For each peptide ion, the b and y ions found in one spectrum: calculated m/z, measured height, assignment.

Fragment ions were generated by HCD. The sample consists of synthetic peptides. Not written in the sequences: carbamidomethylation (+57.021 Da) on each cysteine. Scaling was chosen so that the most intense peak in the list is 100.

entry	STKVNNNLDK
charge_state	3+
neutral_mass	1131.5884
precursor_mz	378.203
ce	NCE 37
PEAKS
> [147.113]=100 (y(1))
> [189.087]=13 (b(2))
> [262.140]=77 (y(2))
> [317.182]=8 (b(3))
> [375.224]=26 (y(3))
> [416.250]=17 (b(4))
> [489.267]=14 (y(4))
> [530.293]=6 (b(5))
> [717.353]=12 (y(6))
> [816.421]=11 (y(7))
$$$$

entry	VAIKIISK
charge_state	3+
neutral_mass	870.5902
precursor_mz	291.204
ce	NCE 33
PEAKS
> [147.113]=41 (y(1))
> [171.113]=15 (b(2))
> [234.145]=100 (y(2))
> [284.197]=3 (b(3))
> [294.708]=3 (y(5)^2)
> [347.229]=49 (y(3))
> [460.313]=32 (y(4))
> [588.408]=34 (y(5))
> [701.492]=2 (y(6))
$$$$

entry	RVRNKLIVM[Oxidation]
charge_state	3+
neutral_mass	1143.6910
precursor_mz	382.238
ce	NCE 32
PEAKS
> [166.053]=100 (y(1))
> [206.643]=5 (b(3)^2)
> [256.177]=2 (b(2))
> [263.664]=9 (b(4)^2)
> [265.122]=16 (y(2))
> [327.712]=44 (b(5)^2)
> [384.254]=73 (b(6)^2)
> [412.278]=4 (b(3))
> [440.796]=97 (b(7)^2)
> [490.330]=45 (b(8)^2)
> [526.321]=6 (b(4))
> [654.416]=4 (b(5))
> [767.500]=12 (b(6))
> [880.584]=3 (b(7))
$$$$

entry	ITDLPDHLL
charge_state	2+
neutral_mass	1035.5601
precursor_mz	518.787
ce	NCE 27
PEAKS
> [132.102]=4 (y(1))
> [215.139]=53 (b(2))
> [245.186]=4 (y(2))
> [330.166]=47 (b(3))
> [382.245]=8 (y(3))
> [396.698]=4 (b(7)^2)
> [443.250]=7 (b(4))
> [453.240]=3 (b(8)^2)
> [462.245]=5 (y(8)^2)
> [594.325]=78 (y(5))
> [707.409]=27 (y(6))
> [792.389]=14 (b(7))
> [822.436]=100 (y(7))
> [905.473]=6 (b(8))
> [923.483]=77 (y(8))
$$$$

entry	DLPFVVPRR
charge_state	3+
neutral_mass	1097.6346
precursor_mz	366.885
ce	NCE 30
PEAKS
> [175.119]=21 (y(1))
> [214.640]=4 (y(3)^2)
> [229.118]=6 (b(2))
> [264.174]=5 (y(4)^2)
> [313.708]=18 (y(5)^2)
> [387.243]=69 (y(6)^2)
> [428.273]=22 (y(3))
> [435.769]=100 (y(7)^2)
> [527.341]=10 (y(4))
> [626.410]=13 (y(5))
> [773.478]=9 (y(6))
$$$$

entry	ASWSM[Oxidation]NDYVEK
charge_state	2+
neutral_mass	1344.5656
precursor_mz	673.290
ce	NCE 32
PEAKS
> [147.113]=40 (y(1))
> [159.076]=14 (b(2))
> [276.155]=58 (y(2))
> [345.156]=3 (b(3))
> [375.224]=25 (y(3))
> [432.188]=4 (b(4))
> [457.700]=2 (y(7)^2)
> [501.216]=7 (y(8)^2)
> [538.287]=25 (y(4))
> [594.255]=19 (y(9)^2)
> [637.772]=3 (y(10)^2)
> [653.314]=12 (y(5))
> [767.357]=36 (y(6))
> [808.293]=2 (b(7))
> [914.392]=31 (y(7))
> [1001.424]=100 (y(8))
> [1187.504]=9 (y(9))
$$$$

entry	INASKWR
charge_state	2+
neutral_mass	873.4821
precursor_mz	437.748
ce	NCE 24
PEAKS
> [175.119]=6 (y(1))
> [228.134]=41 (b(2))
> [288.666]=2 (y(4)^2)
> [299.171]=11 (b(3))
> [324.185]=17 (y(5)^2)
> [361.198]=13 (y(2))
> [381.206]=100 (y(6)^2)
> [386.203]=3 (b(4))
> [489.293]=9 (y(3))
> [576.325]=40 (y(4))
> [647.362]=91 (y(5))
> [700.378]=2 (b(6))
> [761.405]=54 (y(6))
$$$$

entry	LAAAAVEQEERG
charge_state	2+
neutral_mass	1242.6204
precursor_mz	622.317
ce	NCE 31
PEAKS
> [185.128]=85 (b(2))
> [232.140]=10 (y(2))
> [256.166]=75 (b(3))
> [327.203]=39 (b(4))
> [361.183]=17 (y(3))
> [374.167]=2 (y(6)^2)
> [398.240]=26 (b(5))
> [423.701]=4 (y(7)^2)
> [459.220]=4 (y(8)^2)
> [490.226]=16 (y(4))
> [494.738]=3 (y(9)^2)
> [497.308]=8 (b(6))
> [530.257]=3 (y(10)^2)
> [618.284]=38 (y(5))
> [626.351]=2 (b(7))
> [747.327]=100 (y(6))
> [846.395]=90 (y(7))
> [917.432]=89 (y(8))
> [988.469]=48 (y(9))
> [1059.506]=56 (y(10))
> [1130.544]=16 (y(11))
$$$$

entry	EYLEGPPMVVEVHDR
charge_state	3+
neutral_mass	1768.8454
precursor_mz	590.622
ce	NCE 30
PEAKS
> [175.119]=15 (y(1))
> [263.640]=2 (y(4)^2)
> [290.146]=7 (y(2))
> [293.113]=31 (b(2))
> [328.162]=4 (y(5)^2)
> [377.696]=3 (y(6)^2)
> [406.197]=5 (b(3))
> [427.205]=15 (y(3))
> [526.273]=19 (y(4))
> [541.277]=29 (y(9)^2)
> [589.803]=100 (y(10)^2)
> [618.314]=33 (y(11)^2)
> [655.316]=33 (y(5))
> [682.835]=9 (y(12)^2)
> [689.314]=2 (b(6))
> [739.377]=5 (y(13)^2)
> [754.384]=57 (y(6))
> [798.374]=8 (b(14)^2)
> [853.453]=36 (y(7))
> [917.407]=1 (b(8))
> [984.493]=17 (y(8))
> [1081.546]=68 (y(9))
> [1178.599]=1 (y(10))
> [1235.620]=4 (y(11))
$$$$

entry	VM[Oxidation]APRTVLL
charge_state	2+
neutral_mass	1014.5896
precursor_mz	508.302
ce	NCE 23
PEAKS
> [132.102]=27 (y(1))
> [245.186]=30 (y(2))
> [247.111]=41 (b(2))
> [318.148]=25 (b(3))
> [386.213]=35 (b(7)^2)
> [442.755]=66 (b(8)^2)
> [458.768]=12 (y(8)^2)
> [672.350]=10 (b(6))
> [698.456]=42 (y(6))
> [769.493]=100 (y(7))
> [771.418]=57 (b(7))
> [884.502]=46 (b(8))
> [916.528]=11 (y(8))
$$$$

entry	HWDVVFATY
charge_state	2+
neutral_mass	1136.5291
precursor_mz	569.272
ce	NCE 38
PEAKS
> [182.081]=100 (y(1))
> [283.129]=47 (y(2))
> [324.146]=45 (b(2))
> [439.172]=47 (b(3))
> [538.241]=68 (b(4))
> [637.309]=86 (b(5))
> [784.378]=37 (b(6))
> [855.415]=15 (b(7))
$$$$